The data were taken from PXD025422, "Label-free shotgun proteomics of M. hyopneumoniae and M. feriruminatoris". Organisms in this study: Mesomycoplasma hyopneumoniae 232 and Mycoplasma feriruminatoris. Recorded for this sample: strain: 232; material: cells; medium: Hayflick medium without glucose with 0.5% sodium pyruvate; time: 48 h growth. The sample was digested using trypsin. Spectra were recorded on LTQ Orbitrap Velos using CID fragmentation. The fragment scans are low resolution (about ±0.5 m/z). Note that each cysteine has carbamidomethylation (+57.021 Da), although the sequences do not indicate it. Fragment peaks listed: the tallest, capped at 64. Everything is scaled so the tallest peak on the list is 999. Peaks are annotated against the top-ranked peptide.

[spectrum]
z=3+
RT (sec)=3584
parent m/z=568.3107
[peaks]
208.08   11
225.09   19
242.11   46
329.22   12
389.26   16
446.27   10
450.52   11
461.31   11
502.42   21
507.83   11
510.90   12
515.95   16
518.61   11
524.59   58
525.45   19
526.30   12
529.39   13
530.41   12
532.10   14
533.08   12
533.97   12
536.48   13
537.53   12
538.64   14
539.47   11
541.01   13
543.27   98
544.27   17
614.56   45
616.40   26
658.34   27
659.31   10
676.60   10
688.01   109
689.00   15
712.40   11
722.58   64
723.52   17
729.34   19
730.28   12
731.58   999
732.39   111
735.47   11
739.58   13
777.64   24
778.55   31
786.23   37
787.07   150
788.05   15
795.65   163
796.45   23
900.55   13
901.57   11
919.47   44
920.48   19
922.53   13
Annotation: 543.27 y6, 658.34 y7 +D, 614.56 y12^2, 688.01 y13^2 +F, 731.58 y14^2 +S, 795.65 y15^2 +Q, 242.11 b2 +IQ, 544.27 y6 13C, 659.31 y7 13C
Putative peptide: IQSFLTINKDPAGGNK
Match probability: 0.99
PTMs: none
Theoretical neutral mass: 1701.9050 Da
Explained intensity: 59%
Species: Mesomycoplasma hyopneumoniae